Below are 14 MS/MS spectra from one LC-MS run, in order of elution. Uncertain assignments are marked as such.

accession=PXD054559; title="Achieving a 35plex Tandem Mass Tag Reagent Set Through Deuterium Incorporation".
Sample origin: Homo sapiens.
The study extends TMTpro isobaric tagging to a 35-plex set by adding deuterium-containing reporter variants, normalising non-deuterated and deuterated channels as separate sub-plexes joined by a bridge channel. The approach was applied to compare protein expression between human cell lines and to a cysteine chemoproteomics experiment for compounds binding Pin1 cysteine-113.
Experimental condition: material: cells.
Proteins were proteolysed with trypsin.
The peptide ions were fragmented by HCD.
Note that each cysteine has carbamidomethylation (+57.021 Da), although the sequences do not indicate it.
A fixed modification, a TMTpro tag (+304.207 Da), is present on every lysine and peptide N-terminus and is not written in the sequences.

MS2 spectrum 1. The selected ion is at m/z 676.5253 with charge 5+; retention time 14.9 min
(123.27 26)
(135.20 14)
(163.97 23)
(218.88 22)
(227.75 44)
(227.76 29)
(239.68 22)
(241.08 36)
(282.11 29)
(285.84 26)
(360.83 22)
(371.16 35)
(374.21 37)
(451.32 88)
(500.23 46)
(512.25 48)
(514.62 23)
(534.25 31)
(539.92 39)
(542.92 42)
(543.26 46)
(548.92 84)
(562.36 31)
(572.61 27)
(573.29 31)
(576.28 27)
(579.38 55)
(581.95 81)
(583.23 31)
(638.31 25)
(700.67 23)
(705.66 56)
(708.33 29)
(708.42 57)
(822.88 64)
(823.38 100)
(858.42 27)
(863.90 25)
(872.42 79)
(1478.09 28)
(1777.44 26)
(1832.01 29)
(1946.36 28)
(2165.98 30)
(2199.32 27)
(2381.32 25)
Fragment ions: 451.32 [y(1)]; 579.38 [y(2)]; 708.42 [y(3)]; 374.21 [b(5) 2+]; 708.33 [b(11) 2+]; 822.88 [b(13) 2+]; 548.92 [b(13) 3+]; 872.42 [b(14) 2+]; 581.95 [b(14) 3+]; 562.36 [y(2)-NH3]; 863.90 [b(14)-NH3 2+]; 371.16 [int(PADS)]; 583.23 [int(PADSPD)]; 823.38 [b(13) 2+ isotope]
Putative IDs: {"RGGGDEESGEHTQVPADSPDSQEEQK via the M+1 peak": "90%"}

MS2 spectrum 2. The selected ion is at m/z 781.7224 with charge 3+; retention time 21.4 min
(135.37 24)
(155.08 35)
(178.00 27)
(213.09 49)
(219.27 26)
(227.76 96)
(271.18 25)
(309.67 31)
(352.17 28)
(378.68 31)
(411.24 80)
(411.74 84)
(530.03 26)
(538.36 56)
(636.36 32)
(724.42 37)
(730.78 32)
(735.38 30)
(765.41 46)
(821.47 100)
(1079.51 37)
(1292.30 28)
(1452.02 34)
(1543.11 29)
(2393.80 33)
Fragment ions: 538.36 [y(2)]; 724.42 [y(4)]; 821.47 [y(5)]; 411.24 [y(5) 2+]; 636.36 [b(3)]; 1079.51 [b(7)]; 411.74 [y(5) 2+ isotope]
Putative IDs: {"TETQAEDTEPDPGESK via the M+1 peak": "90%"}

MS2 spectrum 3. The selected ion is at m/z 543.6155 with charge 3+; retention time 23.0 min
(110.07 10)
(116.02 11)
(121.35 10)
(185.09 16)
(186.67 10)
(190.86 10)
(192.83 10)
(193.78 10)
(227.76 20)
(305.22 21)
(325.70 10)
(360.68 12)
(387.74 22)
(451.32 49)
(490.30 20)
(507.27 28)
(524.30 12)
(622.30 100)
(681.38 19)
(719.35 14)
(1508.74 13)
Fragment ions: 451.32 [y(1)]; 681.38 [y(3)]; 507.27 [b(2)]; 622.30 [b(3)]; 719.35 [b(4)]; 305.22 [whole tag]
Putative IDs: {"SDDPVEDDK via the M+1 peak": "99%"}

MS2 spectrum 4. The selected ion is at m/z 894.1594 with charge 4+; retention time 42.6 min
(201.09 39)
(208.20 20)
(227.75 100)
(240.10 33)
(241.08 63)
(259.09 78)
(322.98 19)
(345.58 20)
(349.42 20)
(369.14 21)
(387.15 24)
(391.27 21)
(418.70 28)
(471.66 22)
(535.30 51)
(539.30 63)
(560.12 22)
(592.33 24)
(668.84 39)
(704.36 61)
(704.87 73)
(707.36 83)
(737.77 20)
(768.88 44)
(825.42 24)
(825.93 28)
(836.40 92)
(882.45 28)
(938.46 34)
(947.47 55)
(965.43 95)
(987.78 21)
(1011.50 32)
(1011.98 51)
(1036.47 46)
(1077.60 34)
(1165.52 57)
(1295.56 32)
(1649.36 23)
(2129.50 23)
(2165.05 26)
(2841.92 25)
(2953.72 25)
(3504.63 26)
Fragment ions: 1077.60 [y(6)]; 539.30 [y(6) 2+]; 668.84 [y(9) 2+]; 704.36 [y(10) 2+]; 768.88 [y(11) 2+]; 825.42 [y(12) 2+]; 947.47 [y(14) 2+]; 1011.98 [y(15) 2+]; 535.30 [b(2)]; 592.33 [b(3)]; 707.36 [b(4)]; 836.40 [b(5)]; 965.43 [b(6)]; 1036.47 [b(7)]; 1165.52 [b(8)]; 938.46 [y(14)-H2O 2+]; 201.09 [int(EA)]; 241.08 [int(EE-H2O)]; 259.09 [int(EE)]; 369.14 [int(EEQ-H2O)]; 387.15 [int(EEQ)]; 704.87 [y(10) 2+ isotope]
Putative IDs: {"TEGDEEAEEEQEEN(+0.98)LEASGDYKYSGR": "70%", "TEGDEEAEEEQ(+0.98)EENLEASGDYKYSGR": "10%", "TEGDEEAEEEQEENLEASGDYKYSGR via the M+1 peak": "10%"}
The 1 Da shift has two readings: isotope or deamidation.

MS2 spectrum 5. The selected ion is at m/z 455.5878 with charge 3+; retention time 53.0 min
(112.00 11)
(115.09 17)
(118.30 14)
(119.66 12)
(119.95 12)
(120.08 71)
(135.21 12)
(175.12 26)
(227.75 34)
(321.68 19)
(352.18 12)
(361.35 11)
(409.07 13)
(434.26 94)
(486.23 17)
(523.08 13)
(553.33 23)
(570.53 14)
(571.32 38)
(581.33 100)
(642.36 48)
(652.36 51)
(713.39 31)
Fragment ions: 175.12 [y(1)]; 571.32 [y(5)]; 642.36 [y(6)]; 321.68 [y(6) 2+]; 713.39 [y(7)]; 434.26 [b(1)]; 581.33 [b(2)]; 652.36 [b(3)]; 553.33 [a(2)]; 120.08 [imm(F)]
Putative IDs: {"EFAAALT(-18.01)AER": "60%", "EFAAALTAE(-18.01)R": "25%"}
The peaks do not settle the modification site.

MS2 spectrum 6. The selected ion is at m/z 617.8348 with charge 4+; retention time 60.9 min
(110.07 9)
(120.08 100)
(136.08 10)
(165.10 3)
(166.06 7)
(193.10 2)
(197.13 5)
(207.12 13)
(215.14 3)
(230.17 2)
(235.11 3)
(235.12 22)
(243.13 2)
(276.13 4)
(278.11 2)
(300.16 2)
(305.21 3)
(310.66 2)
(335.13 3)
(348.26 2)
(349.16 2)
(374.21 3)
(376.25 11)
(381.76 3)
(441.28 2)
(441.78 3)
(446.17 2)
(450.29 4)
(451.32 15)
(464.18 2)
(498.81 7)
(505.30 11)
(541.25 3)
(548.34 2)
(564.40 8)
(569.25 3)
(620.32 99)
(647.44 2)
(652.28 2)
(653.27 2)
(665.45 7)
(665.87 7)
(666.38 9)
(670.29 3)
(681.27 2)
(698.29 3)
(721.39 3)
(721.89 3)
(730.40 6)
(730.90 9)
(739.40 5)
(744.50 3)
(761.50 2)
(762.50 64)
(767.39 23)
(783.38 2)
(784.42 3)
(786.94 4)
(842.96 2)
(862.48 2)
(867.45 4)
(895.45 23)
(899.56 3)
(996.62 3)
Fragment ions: 451.32 [y(1)]; 564.40 [y(2)]; 665.45 [y(3)]; 762.50 [y(4)]; 381.76 [y(4) 2+]; 899.56 [y(5)]; 450.29 [y(5) 2+]; 996.62 [y(6)]; 498.81 [y(6) 2+]; 665.87 [y(9) 2+]; 730.40 [y(10) 2+]; 786.94 [y(11) 2+]; 376.25 [b(1)]; 505.30 [b(2)]; 620.32 [b(3)]; 767.39 [b(4)]; 895.45 [b(5)]; 647.44 [y(3)-H2O]; 744.50 [y(4)-H2O]; 441.28 [y(5)-H2O 2+]; 721.39 [y(10)-H2O 2+]; 721.89 [y(10)-NH3 2+]; 348.26 [a(1)]; 739.40 [a(4)]; 867.45 [a(5)]; 197.13 [int(TI-H2O)]; 207.12 [int(PH-CO)]; 215.14 [int(TI)]; 235.12 [int(PH)]; 243.13 [int(IE)]; 276.13 [int(FQ)]; 278.11 [int(YN)]; 300.16 [int(IEG)]; 335.13 [int(GYN)]; 349.16 [int(NPH)]; 464.18 [int(EGYN)]; 110.07 [imm(H)]; 120.08 [imm(F)]; 136.08 [imm(Y)]; 305.21 [whole tag]; 441.78 [y(5)-H2O 2+ isotope]; 666.38 [y(9) 2+ isotope]; 730.90 [y(10) 2+ isotope]
Putative IDs: {"AEDFQIEGYNPHPTIK via the M+1 peak": "99%"}

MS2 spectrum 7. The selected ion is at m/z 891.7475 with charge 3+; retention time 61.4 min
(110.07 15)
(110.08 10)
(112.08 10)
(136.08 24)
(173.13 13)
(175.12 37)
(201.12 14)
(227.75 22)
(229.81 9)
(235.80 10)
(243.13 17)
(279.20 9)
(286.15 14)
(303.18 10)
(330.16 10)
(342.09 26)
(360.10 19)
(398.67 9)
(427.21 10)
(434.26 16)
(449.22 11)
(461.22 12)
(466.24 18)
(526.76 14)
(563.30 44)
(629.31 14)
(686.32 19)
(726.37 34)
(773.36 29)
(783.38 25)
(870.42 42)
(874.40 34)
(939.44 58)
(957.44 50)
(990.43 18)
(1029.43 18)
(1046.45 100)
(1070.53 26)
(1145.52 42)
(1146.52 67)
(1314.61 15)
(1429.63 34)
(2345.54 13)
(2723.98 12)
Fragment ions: 175.12 [y(1)]; 303.18 [y(2)]; 466.24 [y(3)]; 629.31 [y(4)]; 686.32 [y(5)]; 773.36 [y(6)]; 874.40 [y(7)]; 1046.45 [y(9)]; 1145.52 [y(10)]; 434.26 [b(1)]; 563.30 [b(2)]; 726.37 [b(3)]; 783.38 [b(4)]; 870.42 [b(5)]; 957.44 [b(6)]; 1070.53 [b(7)]; 1314.61 [b(9)]; 1429.63 [b(10)]; 286.15 [y(2)-NH3]; 449.22 [y(3)-NH3]; 1029.43 [y(9)-NH3]; 939.44 [b(6)-H2O]; 173.13 [int(SL-CO)]; 201.12 [int(SL)]; 243.13 [int(LE)]; 342.09 [int(EDD-H2O)]; 360.10 [int(EDD)]; 136.08 [imm(Y)]
Putative IDs: {"EEYGSSLEDDVVGDTSGYYQR": "90%"}

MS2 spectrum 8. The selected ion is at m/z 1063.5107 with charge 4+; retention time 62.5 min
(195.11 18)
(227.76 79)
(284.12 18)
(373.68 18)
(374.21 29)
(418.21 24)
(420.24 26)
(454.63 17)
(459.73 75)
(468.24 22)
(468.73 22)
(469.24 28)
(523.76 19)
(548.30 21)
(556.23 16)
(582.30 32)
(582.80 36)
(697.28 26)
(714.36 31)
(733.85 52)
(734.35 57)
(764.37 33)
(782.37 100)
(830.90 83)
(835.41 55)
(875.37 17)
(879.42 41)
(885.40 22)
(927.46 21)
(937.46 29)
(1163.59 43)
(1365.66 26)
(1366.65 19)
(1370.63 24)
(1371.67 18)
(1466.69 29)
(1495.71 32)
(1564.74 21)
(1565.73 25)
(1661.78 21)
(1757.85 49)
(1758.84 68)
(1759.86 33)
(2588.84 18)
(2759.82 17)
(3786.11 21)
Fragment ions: 374.21 [y(4)]; 714.36 [y(7)]; 927.46 [y(10)]; 1466.69 [y(15)]; 733.85 [y(15) 2+]; 782.37 [y(16) 2+]; 830.90 [y(17) 2+]; 1757.85 [y(18)]; 879.42 [y(18) 2+]; 420.24 [b(1)]; 548.30 [b(2)]; 764.37 [b(4)]; 835.41 [b(5)]; 1163.59 [b(8)]; 1365.66 [b(10)]; 195.11 [int(PP)]; 284.12 [int(EPG)]; 734.35 [y(15) 2+ isotope]
Putative IDs: {"DQSEATQVMAEPGEGGSETVALPPPPPSEEGGVPQDAAGR via the M+2 peak": "90%"}

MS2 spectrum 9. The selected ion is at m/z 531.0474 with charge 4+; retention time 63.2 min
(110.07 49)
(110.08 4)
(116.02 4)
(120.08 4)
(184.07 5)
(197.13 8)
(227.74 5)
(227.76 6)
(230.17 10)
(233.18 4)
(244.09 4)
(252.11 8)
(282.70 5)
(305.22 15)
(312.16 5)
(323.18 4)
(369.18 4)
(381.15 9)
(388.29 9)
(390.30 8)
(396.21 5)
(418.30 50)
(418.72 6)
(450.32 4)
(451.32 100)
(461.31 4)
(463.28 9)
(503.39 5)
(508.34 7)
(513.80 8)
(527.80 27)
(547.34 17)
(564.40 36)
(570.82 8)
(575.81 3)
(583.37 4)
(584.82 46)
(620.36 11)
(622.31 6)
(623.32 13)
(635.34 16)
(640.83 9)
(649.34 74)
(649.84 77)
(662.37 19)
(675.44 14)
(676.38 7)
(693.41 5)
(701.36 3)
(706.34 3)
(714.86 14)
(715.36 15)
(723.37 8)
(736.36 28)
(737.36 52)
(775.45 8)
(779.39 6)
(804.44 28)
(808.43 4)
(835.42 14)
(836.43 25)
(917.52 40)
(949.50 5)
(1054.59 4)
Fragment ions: 451.32 [y(1)]; 564.40 [y(2)]; 282.70 [y(2) 2+]; 418.30 [b(1)]; 547.34 [b(2)]; 676.38 [b(3)]; 804.44 [b(4)]; 917.52 [b(5)]; 1054.59 [b(6)]; 527.80 [b(6) 2+]; 584.82 [b(7) 2+]; 649.34 [b(8) 2+]; 714.86 [b(9) 2+]; 835.42 [b(11) 2+]; 675.44 [y(3)-NH3]; 575.81 [b(7)-H2O 2+]; 640.83 [b(8)-NH3 2+]; 706.34 [b(9)-NH3 2+]; 390.30 [a(1)]; 244.09 [int(NE)]; 252.11 [int(HN)]; 381.15 [int(HNE)]; 110.07 [imm(H)]; 305.22 [whole tag]; 649.84 [b(8) 2+ isotope]; 715.36 [b(9) 2+ isotope]
Putative IDs: {"LEEQLHNEMQLK via the M+1 peak": "99%"}

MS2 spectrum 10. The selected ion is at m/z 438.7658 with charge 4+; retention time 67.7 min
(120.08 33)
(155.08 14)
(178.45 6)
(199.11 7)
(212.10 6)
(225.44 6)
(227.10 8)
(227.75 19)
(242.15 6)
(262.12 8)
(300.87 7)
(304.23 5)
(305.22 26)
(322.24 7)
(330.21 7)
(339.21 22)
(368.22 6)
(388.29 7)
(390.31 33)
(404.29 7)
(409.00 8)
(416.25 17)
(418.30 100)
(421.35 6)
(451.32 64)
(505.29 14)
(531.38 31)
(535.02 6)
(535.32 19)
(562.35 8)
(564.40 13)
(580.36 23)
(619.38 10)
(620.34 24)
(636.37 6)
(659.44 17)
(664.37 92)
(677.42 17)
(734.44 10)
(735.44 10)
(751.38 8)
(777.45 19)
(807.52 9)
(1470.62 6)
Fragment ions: 451.32 [y(1)]; 580.36 [y(2)]; 677.42 [y(3)]; 339.21 [y(3) 2+]; 734.44 [y(4)]; 416.25 [y(5) 2+]; 418.30 [b(1)]; 531.38 [b(2)]; 659.44 [b(3)]; 562.35 [y(2)-H2O]; 330.21 [y(3)-H2O 2+]; 390.31 [a(1)]; 155.08 [int(PG)]; 199.11 [int(PE-CO)]; 212.10 [int(NP)]; 227.10 [int(PE)]; 242.15 [int(IQ)]; 262.12 [int(FN)]; 120.08 [imm(F)]; 305.22 [whole tag]; 735.44 [y(4) isotope]
Putative IDs: {"IIQFNPGPEK via the M+1 peak": "99%"}

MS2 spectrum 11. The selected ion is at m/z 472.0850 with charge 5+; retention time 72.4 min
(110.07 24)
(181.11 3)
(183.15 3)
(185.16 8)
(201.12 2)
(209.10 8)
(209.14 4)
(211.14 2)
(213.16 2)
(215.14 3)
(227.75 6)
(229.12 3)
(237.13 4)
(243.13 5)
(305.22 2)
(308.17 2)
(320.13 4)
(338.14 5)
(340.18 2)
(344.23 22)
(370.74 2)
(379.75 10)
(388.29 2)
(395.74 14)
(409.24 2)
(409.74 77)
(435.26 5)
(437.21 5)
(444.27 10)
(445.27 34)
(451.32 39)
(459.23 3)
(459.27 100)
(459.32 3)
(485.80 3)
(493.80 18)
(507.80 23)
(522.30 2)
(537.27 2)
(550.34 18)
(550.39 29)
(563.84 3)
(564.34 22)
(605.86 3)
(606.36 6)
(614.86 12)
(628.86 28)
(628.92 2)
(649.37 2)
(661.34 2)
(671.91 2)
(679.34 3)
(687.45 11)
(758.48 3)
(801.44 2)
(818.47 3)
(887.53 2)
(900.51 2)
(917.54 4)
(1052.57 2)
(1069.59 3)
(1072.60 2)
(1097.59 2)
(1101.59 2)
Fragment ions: 451.32 [y(1)]; 550.39 [y(2)]; 687.45 [y(3)]; 344.23 [y(3) 2+]; 758.48 [y(4)]; 379.75 [y(4) 2+]; 887.53 [y(5)]; 444.27 [y(5) 2+]; 493.80 [y(6) 2+]; 550.34 [y(7) 2+]; 614.86 [y(8) 2+]; 818.47 [b(4)]; 409.74 [b(4) 2+]; 917.54 [b(5)]; 459.27 [b(5) 2+]; 507.80 [b(6) 2+]; 564.34 [b(7) 2+]; 628.86 [b(8) 2+]; 435.26 [y(5)-H2O 2+]; 605.86 [y(8)-H2O 2+]; 801.44 [b(4)-NH3]; 900.51 [b(5)-NH3]; 181.11 [int(AH-CO)]; 183.15 [int(PL-CO)]; 185.16 [int(LV-CO)]; 201.12 [int(EV-CO)]; 209.10 [int(AH)]; 209.14 [int(HV-CO)]; 211.14 [int(PL)]; 213.16 [int(LV)]; 215.14 [int(LE-CO)]; 229.12 [int(EV)]; 237.13 [int(HV)]; 243.13 [int(LE)]; 308.17 [int(AHV)]; 320.13 [int(EAH-H2O)]; 338.14 [int(EAH)]; 340.18 [int(PLE)]; 437.21 [int(VEAH)]; 110.07 [imm(H)]; 305.22 [whole tag]; 606.36 [y(8)-H2O 2+ isotope]
Putative IDs: {"VREEVPLELVEAHVK via the M+1 peak": "99%"}

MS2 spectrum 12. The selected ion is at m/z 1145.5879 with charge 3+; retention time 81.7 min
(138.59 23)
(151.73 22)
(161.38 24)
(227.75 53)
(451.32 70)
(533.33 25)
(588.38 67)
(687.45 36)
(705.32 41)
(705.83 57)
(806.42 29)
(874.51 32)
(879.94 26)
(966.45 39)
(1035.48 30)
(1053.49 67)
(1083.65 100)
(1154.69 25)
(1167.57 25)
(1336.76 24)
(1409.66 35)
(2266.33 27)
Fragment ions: 451.32 [y(1)]; 588.38 [y(2)]; 687.45 [y(3)]; 1083.65 [y(7)]; 1154.69 [y(8)]; 533.33 [b(2)]; 806.42 [b(5)]; 966.45 [b(6)]; 1053.49 [b(7)]; 1409.66 [b(10)]; 1035.48 [b(7)-H2O]
Putative IDs: {"VEGDTCSLNEFTITGSTYAPIGEVHK via the M+1 peak": "90%"}

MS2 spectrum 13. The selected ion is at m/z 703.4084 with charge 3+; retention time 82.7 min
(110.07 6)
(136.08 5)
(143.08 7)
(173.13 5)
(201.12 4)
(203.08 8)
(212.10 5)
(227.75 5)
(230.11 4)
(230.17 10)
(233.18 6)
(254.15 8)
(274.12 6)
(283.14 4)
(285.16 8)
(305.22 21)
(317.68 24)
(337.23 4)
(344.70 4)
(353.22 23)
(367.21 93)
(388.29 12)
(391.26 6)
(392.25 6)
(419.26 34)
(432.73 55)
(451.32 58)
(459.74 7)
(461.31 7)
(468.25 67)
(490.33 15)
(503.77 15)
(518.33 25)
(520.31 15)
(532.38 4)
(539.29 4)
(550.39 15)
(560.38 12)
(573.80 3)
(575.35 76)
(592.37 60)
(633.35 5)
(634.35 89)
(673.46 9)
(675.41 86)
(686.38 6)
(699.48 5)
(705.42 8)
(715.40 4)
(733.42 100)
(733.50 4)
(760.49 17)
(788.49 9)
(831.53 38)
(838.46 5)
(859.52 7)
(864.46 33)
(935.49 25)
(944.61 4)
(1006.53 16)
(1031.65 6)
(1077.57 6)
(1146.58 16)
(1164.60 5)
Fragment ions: 451.32 [y(1)]; 550.39 [y(2)]; 760.49 [y(4)]; 831.53 [y(5)]; 944.61 [y(6)]; 1031.65 [y(7)]; 392.25 [b(1)]; 520.31 [b(2)]; 634.35 [b(3)]; 733.42 [b(4)]; 864.46 [b(5)]; 935.49 [b(6)]; 1006.53 [b(7)]; 1077.57 [b(8)]; 1164.60 [b(9)]; 532.38 [y(2)-H2O]; 715.40 [b(4)-H2O]; 1146.58 [b(9)-H2O]; 705.42 [a(4)]; 212.10 [int(AAS-H2O)]; 230.11 [int(AAS)]; 274.12 [int(MAA)]; 305.22 [whole tag]
Putative IDs: {"SQNVMAAASIAN(-17.03)IVK": "75%"}

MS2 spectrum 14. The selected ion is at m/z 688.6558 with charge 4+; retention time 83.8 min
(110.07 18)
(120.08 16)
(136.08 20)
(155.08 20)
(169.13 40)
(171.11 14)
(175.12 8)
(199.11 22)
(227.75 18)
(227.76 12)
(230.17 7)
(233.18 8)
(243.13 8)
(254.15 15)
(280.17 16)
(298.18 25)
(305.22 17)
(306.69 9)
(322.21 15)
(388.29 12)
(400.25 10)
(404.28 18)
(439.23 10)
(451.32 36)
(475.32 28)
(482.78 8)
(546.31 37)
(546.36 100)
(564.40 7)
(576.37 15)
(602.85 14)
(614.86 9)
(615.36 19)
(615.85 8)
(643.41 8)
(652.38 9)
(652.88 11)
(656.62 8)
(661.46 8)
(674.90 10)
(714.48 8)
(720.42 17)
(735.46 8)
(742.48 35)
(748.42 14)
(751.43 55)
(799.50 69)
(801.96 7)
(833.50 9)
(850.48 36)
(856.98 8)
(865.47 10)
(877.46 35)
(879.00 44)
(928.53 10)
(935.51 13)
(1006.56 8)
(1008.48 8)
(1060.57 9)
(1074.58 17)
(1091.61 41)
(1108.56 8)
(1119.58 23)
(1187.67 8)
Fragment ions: 175.12 [y(1)]; 735.46 [y(6)]; 1091.61 [y(10)]; 546.31 [y(10) 2+]; 602.85 [y(11) 2+]; 652.38 [y(12) 2+]; 751.43 [y(14) 2+]; 801.96 [y(15) 2+]; 850.48 [y(16) 2+]; 879.00 [y(17) 2+]; 928.53 [y(18) 2+]; 404.28 [b(1)]; 475.32 [b(2)]; 546.36 [b(3)]; 643.41 [b(4)]; 742.48 [b(5)]; 799.50 [b(6)]; 1074.58 [y(10)-NH3]; 1187.67 [y(11)-NH3]; 714.48 [a(5)]; 155.08 [int(GP)]; 171.11 [int(PT-CO)]; 199.11 [int(PT)]; 254.15 [int(PVG)]; 280.17 [int(PTV-H2O)]; 298.18 [int(PTV)]; 305.22 [whole tag]; 652.88 [y(12) 2+ isotope]
Putative IDs: {"VAAPVGPVGPTPTVLPMGAPVPR(+14.02)PR": "80%"}